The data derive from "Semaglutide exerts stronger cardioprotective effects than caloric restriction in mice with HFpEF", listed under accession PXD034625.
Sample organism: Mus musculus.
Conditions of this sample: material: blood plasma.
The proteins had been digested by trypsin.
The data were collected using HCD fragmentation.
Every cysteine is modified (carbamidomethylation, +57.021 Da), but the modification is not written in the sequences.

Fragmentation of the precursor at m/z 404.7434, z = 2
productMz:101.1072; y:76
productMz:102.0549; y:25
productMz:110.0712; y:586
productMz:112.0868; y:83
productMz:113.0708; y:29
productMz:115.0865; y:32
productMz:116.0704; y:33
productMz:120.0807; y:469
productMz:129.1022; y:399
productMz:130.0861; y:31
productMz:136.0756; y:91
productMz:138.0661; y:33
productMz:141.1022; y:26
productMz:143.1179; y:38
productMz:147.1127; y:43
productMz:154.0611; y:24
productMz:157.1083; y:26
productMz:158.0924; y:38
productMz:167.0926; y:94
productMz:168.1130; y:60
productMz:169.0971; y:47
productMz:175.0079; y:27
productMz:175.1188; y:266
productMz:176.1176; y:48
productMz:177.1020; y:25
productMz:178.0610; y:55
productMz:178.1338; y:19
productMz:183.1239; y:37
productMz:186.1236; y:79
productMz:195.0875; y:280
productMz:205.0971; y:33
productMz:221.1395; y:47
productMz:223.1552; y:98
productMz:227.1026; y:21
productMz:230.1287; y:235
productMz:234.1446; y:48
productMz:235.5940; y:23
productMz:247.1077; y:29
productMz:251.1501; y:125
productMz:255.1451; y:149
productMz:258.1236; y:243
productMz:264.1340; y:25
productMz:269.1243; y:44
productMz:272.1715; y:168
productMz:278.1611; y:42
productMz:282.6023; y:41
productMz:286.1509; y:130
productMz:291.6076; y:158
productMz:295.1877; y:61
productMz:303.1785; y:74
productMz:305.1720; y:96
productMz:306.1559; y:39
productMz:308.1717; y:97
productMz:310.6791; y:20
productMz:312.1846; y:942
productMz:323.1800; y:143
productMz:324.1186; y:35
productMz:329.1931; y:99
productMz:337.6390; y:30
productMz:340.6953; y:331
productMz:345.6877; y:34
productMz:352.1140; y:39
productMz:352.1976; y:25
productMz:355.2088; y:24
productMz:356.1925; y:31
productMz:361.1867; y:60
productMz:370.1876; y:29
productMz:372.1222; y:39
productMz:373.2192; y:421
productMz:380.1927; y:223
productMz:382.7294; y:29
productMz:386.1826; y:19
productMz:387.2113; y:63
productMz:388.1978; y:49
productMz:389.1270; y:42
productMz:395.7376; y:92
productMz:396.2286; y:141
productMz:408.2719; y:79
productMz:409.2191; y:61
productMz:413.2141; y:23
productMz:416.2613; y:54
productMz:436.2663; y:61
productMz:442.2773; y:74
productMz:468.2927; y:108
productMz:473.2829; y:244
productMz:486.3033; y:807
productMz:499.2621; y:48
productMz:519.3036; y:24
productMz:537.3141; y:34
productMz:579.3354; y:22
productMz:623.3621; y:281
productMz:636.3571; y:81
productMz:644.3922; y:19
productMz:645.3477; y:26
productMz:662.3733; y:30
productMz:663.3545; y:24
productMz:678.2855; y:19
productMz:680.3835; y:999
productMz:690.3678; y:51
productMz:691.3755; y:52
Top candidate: KGHLTPR
Chance of being right: 0.99
Mods: none
Chemical formula: C35H61N13O9
Precursor error: +0.9 ppm
Bond coverage: 6 of 6
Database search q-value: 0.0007
Protein's organism: Mus musculus
Order not shown by the fragments: none
Labelled peaks:
175.1188  y1
272.1715  y2
373.2192  y3
486.3033  y4
623.3621  y5
312.1846  y5^2
680.3835  y6
340.6953  y6^2
186.1236  b2
323.1800  b3
436.2663  b4
537.3141  b5
157.1083  y1-H2O
158.0924  y1-NH3
255.1451  y2-NH3
355.2088  y3-H2O
356.1925  y3-NH3
468.2927  y4-H2O
303.1785  y5-H2O^2
662.3733  y6-H2O
663.3545  y6-NH3
168.1130  b2-H2O
169.0971  b2-NH3
305.1720  b3-H2O
306.1559  b3-NH3
519.3036  b5-H2O
101.1072  a1
295.1877  a3
408.2719  a4
395.7376  precursor-H2O^2
396.2286  precursor-NH3^2
167.0926  internal-GH-CO
195.0875  internal-GH
223.1552  internal-HL-CO
251.1501  internal-HL
308.1717  internal-GHL
352.1976  internal-HLT
409.2191  internal-GHLT
110.0712  imm. H
112.0868  imm. R-NH3